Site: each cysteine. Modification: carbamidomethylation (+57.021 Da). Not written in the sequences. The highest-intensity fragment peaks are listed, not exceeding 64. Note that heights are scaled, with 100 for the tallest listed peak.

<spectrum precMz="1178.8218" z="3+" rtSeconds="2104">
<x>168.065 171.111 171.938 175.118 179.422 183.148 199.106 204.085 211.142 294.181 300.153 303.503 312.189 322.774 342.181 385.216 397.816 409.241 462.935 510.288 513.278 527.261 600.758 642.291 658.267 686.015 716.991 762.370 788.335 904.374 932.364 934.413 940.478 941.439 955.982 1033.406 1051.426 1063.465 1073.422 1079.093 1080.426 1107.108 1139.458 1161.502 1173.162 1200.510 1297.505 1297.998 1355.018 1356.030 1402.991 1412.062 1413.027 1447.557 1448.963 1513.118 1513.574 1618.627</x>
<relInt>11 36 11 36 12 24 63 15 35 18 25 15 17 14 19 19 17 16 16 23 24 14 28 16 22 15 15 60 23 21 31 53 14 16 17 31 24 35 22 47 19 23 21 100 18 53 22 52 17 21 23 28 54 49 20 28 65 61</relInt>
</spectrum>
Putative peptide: TPTPLMANDSTETSEAGEEEEDHEGDSENKER
Match confidence: 90%
PTMs: none | Calculated monoisotopic mass: 3533.4496 Da | Precursor mass error: -1.7 ppm | Cleavages seen: 12 of 31 | Protein match: Synaptic vesicle membrane protein VAT-1 homolog-like (VAT1L, Q9HCJ6) | Position in protein: 383-414 | Organism: Homo sapiens | Measured neutral mass: 3533.444 Da | Order not shown by the fragments: T1-P2, P4-L5, A7-N8, S10-E21, G25-D26, S27-E31
What each peak is: 175.118 (y1), 762.370 (y6), 934.413 (y8), 1063.465 (y9), 1200.510 (y10), 600.758 (y10++), 658.267 (y11++), 1297.505 (y23++), 1355.018 (y24++), 1447.557 (y26++), 1079.093 (y29+++), 199.106 (b2), 300.153 (b3), 510.288 (b5), 941.439 (b9), 171.111 (a2), 294.181 (internal TPL-H2O), 312.189 (internal TPL), 342.181 (internal PLM), 409.241 (internal PTPL), 527.261 (internal PLMAN), 642.291 (internal PLMAND), 1297.998 (y23++ iso1)

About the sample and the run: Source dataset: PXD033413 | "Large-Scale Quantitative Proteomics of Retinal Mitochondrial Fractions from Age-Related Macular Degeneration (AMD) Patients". The sample was taken from Homo sapiens. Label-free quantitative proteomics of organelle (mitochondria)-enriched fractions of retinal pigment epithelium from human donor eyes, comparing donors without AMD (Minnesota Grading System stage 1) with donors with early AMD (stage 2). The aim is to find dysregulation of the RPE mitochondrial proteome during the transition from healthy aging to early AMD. Digestion protease: trypsin. Mass spectrometer used: Orbitrap Fusion Lumos.